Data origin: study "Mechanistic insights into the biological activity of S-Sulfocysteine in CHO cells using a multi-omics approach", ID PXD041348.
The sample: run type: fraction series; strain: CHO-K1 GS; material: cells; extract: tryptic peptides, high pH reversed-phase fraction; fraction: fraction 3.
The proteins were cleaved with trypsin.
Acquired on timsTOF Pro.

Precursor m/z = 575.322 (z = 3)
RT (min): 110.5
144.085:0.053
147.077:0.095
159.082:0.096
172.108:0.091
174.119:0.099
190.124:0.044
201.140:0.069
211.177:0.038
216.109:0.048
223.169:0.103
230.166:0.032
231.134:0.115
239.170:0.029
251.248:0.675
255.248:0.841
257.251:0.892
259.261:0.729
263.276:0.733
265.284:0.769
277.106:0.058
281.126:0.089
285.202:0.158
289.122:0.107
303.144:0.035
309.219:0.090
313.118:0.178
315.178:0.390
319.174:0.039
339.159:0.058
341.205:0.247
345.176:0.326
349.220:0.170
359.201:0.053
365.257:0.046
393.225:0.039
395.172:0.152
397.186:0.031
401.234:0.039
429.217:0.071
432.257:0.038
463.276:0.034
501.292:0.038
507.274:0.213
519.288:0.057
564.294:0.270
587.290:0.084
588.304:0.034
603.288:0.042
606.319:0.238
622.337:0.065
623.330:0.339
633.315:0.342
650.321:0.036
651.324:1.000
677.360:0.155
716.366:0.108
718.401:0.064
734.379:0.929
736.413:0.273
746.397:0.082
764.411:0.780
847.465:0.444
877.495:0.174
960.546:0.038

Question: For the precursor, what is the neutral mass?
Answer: It comes to 1722.944 Da, via (m/z − 1.00728) × 3.

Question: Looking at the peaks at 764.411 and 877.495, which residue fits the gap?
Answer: Spacing 113.084 -> leucine or isoleucine (L/I), residue mass 113.084.

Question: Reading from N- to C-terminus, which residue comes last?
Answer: R, that is, arginine.

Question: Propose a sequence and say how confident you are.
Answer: [+304.2071]-SDGSLLLGASSLSGR
Probability: 99%
Not ruled out: nothing close

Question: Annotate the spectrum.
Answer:
* 651.32 = b4
* 734.38 = y8
* 764.41 = b5
* 847.47 = y9
* 633.32 = b4-H2O
* 623.33 = a4
* 345.18 = internal SLSG
* 736.41 = a5
* 564.29 = b3
* 606.32 = y6
* 507.27 = b2
* 877.50 = b6
* 677.36 = y7
* 716.37 = y8-H2O
* 746.40 = b5-H2O
* 519.29 = y5
* 319.17 = y3
* 432.26 = y4
* 960.55 = y10
* 588.30 = y6-H2O

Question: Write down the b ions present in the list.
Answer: b2, b3, b4, b5 and b6.